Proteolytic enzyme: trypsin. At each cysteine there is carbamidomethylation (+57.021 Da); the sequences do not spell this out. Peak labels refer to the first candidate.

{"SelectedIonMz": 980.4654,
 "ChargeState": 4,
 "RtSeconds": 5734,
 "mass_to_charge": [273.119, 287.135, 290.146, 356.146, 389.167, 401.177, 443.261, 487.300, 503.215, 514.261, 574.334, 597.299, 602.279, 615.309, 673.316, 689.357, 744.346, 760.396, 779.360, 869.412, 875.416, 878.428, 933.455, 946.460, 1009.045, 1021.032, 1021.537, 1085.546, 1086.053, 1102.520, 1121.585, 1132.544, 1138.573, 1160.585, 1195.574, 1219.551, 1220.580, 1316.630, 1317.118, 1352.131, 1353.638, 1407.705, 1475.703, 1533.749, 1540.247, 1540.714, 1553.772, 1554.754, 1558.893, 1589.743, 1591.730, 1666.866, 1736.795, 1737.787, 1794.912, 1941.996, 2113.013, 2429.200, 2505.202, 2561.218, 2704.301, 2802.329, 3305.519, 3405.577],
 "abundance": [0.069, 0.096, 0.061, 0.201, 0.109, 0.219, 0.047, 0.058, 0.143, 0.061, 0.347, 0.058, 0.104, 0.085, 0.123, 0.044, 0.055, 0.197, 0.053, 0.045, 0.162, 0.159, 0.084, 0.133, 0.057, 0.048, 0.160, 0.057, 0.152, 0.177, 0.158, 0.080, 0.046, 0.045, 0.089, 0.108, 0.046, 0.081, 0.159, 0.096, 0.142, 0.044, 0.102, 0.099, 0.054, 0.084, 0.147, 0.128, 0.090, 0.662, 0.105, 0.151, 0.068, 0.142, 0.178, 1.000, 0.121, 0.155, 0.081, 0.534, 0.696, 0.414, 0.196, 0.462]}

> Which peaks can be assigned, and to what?
487.300: y4+ | 574.334: y5+ +S | 689.357: y6+ +D | 760.396: y7+ +A | 875.416: y8+ +D | 946.460: y9+ +A | 1132.544: y10+ +W | 1219.551: y11+ +S | 1589.743: y14+ +PSW | 1736.795: y15+ +F | 2113.013: y18+ +TFK | 2561.218: y22+ | 1316.630: y23++ +A | 1352.131: y24++ +A | 2802.329: y25+ +V | 3405.577: y30+ | 273.119: b3+ +NTG | 401.177: b4+ +Q | 514.261: b5+ +I | 615.309: b6+ +T | 597.299: b6-H2O+ | 287.135: int(TGQ) | 356.146: int(PEE) | 503.215: int(PEEF) | 602.279: int(PEEFV) | 673.316: int(PEEFVA) | 1737.787: y15+ M+1

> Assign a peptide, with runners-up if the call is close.
NTGQITPEEFVAAGDYLTFKFPSWSWADADSPSKR, 90%

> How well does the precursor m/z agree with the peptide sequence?
Against the calculated m/z of 980.4707, the error is -5.4 ppm.

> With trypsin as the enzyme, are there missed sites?
2 found, after K20 and K34.

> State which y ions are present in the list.
y4, y5, y6, y7, y8, y9, y10, y11, y14, y15, y18, y22, y23, y24, y25 and y30.

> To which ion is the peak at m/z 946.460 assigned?
Ion y9+ is the peak at m/z 946.460: the last 9 residues (ADADSPSKR), charge 1+.